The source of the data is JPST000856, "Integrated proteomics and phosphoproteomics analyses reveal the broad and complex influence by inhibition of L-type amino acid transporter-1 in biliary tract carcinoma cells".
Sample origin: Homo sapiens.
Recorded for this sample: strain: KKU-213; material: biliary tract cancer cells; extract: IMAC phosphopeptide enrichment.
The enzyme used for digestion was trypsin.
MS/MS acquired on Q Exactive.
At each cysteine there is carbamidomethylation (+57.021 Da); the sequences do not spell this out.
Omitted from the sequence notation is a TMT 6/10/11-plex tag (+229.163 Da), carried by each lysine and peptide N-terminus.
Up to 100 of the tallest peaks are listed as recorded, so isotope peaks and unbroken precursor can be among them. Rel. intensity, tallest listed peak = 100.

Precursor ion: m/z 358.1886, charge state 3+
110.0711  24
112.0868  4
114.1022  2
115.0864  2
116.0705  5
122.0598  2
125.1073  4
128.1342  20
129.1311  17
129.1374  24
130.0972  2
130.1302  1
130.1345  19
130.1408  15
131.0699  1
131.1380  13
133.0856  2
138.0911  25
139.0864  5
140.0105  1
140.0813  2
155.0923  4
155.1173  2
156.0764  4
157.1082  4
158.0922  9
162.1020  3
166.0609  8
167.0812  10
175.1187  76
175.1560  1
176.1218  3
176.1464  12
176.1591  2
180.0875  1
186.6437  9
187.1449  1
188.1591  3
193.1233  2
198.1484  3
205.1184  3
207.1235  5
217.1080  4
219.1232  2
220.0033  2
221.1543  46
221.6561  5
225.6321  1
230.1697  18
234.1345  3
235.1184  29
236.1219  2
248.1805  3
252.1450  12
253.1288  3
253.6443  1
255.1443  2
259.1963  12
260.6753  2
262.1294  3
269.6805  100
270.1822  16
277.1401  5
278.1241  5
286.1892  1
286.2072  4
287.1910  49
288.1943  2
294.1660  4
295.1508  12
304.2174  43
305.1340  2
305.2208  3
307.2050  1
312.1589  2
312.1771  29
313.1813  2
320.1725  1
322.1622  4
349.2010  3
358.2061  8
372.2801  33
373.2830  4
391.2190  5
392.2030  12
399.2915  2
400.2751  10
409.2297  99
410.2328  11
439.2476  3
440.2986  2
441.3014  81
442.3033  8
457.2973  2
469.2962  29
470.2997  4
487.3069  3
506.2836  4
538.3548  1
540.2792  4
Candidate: GIS[+79.9663]PPHR
Conf.: high
Elemental formula: C41[13C]4H75N13[15N]O14P
Theoretical neutral mass: 1071.5429 Da
Error: +1.0 ppm
Matched intensity: 54%
Cleavages seen: 6 of 6
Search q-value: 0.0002
Precursor neutral mass: 1071.544 Da
Stretches of unproven order: none
Assignments: 110.07 (imm H); 112.09 (imm R-NH3); 128.13 (reporter ion); 129.13 (reporter ion); 129.14 (reporter ion); 130.13 (reporter ion); 130.13 (reporter ion); 130.14 (reporter ion); 131.14 (reporter ion); 157.11 (y1-H2O); 158.09 (y1-NH3); 175.12 (y1); 176.12 (y1 isotope); 205.12 (y3^2+); 207.12 (int(PH-CO)); 230.17 (whole tag); 235.12 (int(PH)); 236.12 (int(PH) isotope); 253.64 (y4^2+); 259.20 (a1); 287.19 (b1); 288.19 (b1 isotope); 294.17 (y2-H2O); 295.15 (y2-NH3); 312.18 (y2); 313.18 (y2 isotope); 372.28 (a2); 373.28 (a2 isotope); 391.22 (y3-H2O); 392.20 (y3-NH3); 400.28 (b2); 409.23 (y3); 410.23 (y3 isotope); 469.30 (b3-H3PO4); 470.30 (b3-H3PO4 isotope); 506.28 (y4)